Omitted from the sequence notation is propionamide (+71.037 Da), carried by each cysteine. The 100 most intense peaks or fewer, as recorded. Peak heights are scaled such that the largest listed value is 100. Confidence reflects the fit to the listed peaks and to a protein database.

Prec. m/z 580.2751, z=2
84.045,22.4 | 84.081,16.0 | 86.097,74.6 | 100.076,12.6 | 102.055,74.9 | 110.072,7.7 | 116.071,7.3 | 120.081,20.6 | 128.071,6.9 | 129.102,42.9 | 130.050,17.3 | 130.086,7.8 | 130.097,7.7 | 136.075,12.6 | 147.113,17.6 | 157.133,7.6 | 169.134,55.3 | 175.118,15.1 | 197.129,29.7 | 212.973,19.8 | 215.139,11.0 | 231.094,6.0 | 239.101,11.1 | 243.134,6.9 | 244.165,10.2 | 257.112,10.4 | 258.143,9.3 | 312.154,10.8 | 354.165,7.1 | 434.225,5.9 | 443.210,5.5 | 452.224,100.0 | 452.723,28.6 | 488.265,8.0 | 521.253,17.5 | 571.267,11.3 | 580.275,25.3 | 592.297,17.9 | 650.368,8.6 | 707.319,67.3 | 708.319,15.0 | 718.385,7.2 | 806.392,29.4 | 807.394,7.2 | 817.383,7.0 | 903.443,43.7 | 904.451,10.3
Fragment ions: 147.113 = y1 +K; 434.225 = y4 +GTE; 521.253 = y5 +S; 592.297 = y6 +A; 707.319 = y7 +D; 806.392 = y8 +V; 903.443 = y9 +P; 452.224 = y9(2+); 128.071 = b1 +[Formyl]-V; 257.112 = b2 +E; 354.165 = b3 +P; 129.102 = y1-H2O; 130.086 = y1-NH3; 258.143 = y2-H2O; 239.101 = b2-H2O; 100.076 = a1; 571.267 = p-H2O(2+); 580.275 = p(2+); 169.134 = int. PV-CO; 197.129 = int. PV; 312.154 = int. PVD; 84.045 = E-H2O immonium; 84.081 = K-NH3 immonium; 102.055 = E immonium; 452.723 = y9(2+) M+1; 708.319 = y7 M+1; 807.394 = y8 M+1; 904.451 = y9 M+1
Top hit: [Formyl]-VEPVDASGTEK
Confidence in the match: very likely
Molecular formula: C48H78N12O21
Error: -4.1 ppm
Cleavages seen: 8 of 10
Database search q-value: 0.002
Protein's organism: Bos taurus
Residues the ladder does not order: G8-E10

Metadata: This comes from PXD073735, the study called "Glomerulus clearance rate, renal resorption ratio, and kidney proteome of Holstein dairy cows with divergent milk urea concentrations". The sample originates from Bos taurus. The sample: strain: German Holstein; material: kidney cortex and medulla; medium: total mixed ration, 15% crude protein. Proteolytic enzyme: trypsin. Measured on Q Exactive HF.